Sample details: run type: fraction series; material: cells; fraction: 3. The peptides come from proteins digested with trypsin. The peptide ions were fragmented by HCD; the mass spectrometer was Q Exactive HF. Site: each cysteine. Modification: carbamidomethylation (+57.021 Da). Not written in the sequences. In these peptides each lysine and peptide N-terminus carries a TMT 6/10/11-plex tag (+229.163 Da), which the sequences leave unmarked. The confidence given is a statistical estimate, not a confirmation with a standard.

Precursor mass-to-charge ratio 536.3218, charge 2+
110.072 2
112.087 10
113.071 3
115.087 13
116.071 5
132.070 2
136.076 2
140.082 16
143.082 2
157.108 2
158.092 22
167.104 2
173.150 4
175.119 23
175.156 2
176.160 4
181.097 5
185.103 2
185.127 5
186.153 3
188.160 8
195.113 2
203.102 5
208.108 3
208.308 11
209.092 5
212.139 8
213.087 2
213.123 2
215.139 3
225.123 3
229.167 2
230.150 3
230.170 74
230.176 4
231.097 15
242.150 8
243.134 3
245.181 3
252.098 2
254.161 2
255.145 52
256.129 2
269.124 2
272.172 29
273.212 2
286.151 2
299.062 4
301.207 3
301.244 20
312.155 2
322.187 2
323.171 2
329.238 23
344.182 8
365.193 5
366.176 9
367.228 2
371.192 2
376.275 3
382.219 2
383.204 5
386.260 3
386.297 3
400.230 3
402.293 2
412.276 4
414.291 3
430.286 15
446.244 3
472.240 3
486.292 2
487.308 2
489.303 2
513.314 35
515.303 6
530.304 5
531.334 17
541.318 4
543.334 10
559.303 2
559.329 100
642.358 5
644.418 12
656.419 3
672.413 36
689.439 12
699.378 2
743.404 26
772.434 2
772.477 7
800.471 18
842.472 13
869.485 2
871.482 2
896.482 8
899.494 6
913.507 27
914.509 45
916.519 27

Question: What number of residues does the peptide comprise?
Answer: It contains 7 residues.

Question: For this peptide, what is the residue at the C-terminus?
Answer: Arginine (R)

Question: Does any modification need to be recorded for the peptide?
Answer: The answer is no.

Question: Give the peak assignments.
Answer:
b3	559.329
tag ion	230.170
y2-NH3	255.145
b4	672.413
y4	513.314
y2	272.172
y6	743.404
b1	329.238
y1	175.119
y1-NH3	158.092
a1	301.244
b5	800.471
a3	531.334
b2	430.286
int(TE)	231.097
a4	644.418
imm(R-NH3)	112.087
int(TEL)	344.182
int(LQ)	242.150
a5	772.477
y5	642.358
int(TE-CO)	203.102
y3-NH3	383.204
b3-H2O	541.318
b2-H2O	412.276
int(EL-H2O)	225.123
int(EL)	243.134
y3	400.230
int(TELQ)	472.240
int(EL-CO)	215.139
y2-H2O	254.161
int(TE-H2O)	213.087
y1-H2O	157.108
a2	402.293
y3-H2O	382.219
int(ELQ)	371.192

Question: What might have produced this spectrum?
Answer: VTELQPR
Confidence in the match: 0.99

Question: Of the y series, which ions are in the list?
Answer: y1, y2, y3, y4, y5 and y6.

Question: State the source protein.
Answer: Prostasin (PRSS8, Q16651), residues 285 to 291.

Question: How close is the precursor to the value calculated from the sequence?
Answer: We calculate m/z 536.3216, so the error is +0.3 ppm.